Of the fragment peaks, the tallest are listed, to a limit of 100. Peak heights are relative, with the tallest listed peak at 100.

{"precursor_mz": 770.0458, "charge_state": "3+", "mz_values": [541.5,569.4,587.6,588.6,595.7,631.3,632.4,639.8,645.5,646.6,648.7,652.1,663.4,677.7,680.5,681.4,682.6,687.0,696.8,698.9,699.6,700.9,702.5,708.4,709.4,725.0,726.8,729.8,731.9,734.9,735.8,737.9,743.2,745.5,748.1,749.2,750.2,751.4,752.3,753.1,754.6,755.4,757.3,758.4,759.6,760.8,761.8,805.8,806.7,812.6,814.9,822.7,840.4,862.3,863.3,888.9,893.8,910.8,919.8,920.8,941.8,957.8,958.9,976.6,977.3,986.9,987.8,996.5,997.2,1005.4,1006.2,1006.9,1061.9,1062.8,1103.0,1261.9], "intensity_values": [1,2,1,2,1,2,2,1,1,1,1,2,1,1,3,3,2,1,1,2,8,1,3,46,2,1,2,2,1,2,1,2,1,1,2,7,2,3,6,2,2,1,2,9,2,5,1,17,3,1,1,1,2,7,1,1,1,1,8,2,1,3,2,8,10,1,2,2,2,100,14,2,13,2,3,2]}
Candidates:
- DAIGNDILVTEW[+31.9898]LASHPPGDR (0.35)
Peak annotations:
y18²⁺	1005.4
y19³⁺	708.4
y14²⁺	805.8
y19²⁺	1061.9
y17²⁺	976.6
b12²⁺	680.5

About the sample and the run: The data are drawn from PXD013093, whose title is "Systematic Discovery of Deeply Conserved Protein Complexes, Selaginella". Sample from Selaginella moellendorffii. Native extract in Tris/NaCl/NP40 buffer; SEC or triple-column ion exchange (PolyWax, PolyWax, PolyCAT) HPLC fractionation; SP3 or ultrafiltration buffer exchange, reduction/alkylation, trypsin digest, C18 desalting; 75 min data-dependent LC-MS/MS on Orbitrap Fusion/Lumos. Cleaved with trypsin. Acquired on Orbitrap Fusion Lumos. Expect fragment mass errors of up to 0.5 m/z.